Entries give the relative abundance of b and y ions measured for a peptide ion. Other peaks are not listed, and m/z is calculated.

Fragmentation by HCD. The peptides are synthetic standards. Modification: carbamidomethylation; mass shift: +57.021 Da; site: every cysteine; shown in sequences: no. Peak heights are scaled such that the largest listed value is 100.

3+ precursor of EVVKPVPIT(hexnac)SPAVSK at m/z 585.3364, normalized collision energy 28
862.540/14 [b8] 763.445/3 [y13++] 749.456/1 [b7] 652.403/36 [b6] 588.335/26 [y6] 553.334/7 [b5] 501.303/53 [y5] 456.282/15 [b4] 404.250/3 [y4] 375.231/8 [b7++]
333.213/13 [y3] 328.187/60 [b3] 294.671/1 [y6++] 251.155/4 [y5++] 234.145/47 [y2] 229.118/100 [b2] 147.113/10 [y1]

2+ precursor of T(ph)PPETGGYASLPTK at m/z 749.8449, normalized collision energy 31
1317.668/3 [y13] 1220.616/73 [y12] 1123.563/34 [y11] 994.520/23 [y10] 893.473/19 [y9] 836.451/6 [y8] 779.430/3 [y7] 659.338/100 [y13++] 616.366/6 [y6] 610.812/17 [y12++]
545.329/8 [y5] 458.297/10 [y4] 345.213/90 [y3] 248.160/8 [y2] 147.113/13 [y1]

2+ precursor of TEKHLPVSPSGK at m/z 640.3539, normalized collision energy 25
1049.610/3 [y10] 921.515/43 [y9] 892.489/13 [b8] 805.457/9 [b7] 784.456/34 [y8] 671.372/100 [y7] 609.336/67 [b5] 574.320/3 [y6] 525.309/42 [y10++] 496.251/9 [b4]
475.251/11 [y5] 461.261/11 [y9++] 388.219/18 [y4] 359.193/13 [b3] 231.098/2 [b2] 204.134/3 [y2] 147.113/4 [y1]